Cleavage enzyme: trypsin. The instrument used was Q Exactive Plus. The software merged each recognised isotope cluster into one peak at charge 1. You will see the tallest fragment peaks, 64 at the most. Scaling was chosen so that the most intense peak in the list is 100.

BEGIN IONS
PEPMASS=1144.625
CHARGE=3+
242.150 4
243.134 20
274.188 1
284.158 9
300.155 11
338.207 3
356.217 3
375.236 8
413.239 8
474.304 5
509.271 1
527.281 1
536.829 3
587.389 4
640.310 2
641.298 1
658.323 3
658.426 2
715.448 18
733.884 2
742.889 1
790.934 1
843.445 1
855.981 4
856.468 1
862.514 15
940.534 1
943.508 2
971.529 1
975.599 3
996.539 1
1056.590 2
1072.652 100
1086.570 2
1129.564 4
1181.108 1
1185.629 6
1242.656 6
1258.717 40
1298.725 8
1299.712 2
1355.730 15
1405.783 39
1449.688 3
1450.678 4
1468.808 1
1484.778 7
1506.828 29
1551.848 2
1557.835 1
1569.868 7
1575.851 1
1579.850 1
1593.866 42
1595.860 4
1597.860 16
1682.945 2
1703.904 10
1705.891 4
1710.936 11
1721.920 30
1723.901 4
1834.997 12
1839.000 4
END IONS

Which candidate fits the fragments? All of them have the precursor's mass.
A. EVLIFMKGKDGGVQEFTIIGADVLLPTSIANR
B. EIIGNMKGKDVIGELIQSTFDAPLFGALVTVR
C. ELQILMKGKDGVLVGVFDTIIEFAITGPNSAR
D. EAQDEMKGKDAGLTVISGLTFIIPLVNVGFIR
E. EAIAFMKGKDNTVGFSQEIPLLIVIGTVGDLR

B. How many b and y ions does each candidate match? 0 for A, 34 for B, 2 for C, 0 for D and 0 for E.

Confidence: 99%
Interpreted peaks:
int IQ: 242.150
b2: 243.134
y2: 274.188
int IGE: 300.155
b3-18: 338.207
b3: 356.217
y3: 375.236
b4: 413.239
y4: 474.304
b5-18: 509.271
b5: 527.281
y10^2+: 536.829
y5: 587.389
b6-18: 640.310
b6-17: 641.298
b6: 658.323
y6: 658.426
y7: 715.448
b14-18^2+: 733.884
b14^2+: 742.889
b8: 843.445
b16^2+: 855.981
y8: 862.514
b9: 971.529
y9: 975.599
y10: 1072.652
b10: 1086.570
b11: 1185.629
y12: 1258.717
b12: 1298.725
b13: 1355.730
y13: 1405.783
b14: 1484.778
y14: 1506.828
a15: 1569.868
y15-18: 1575.851
b30^2+: 1579.850
y15: 1593.866
b15: 1597.860
a16: 1682.945
y16-18: 1703.904
b16: 1710.936
y16: 1721.920
y17: 1834.997
b17: 1839.000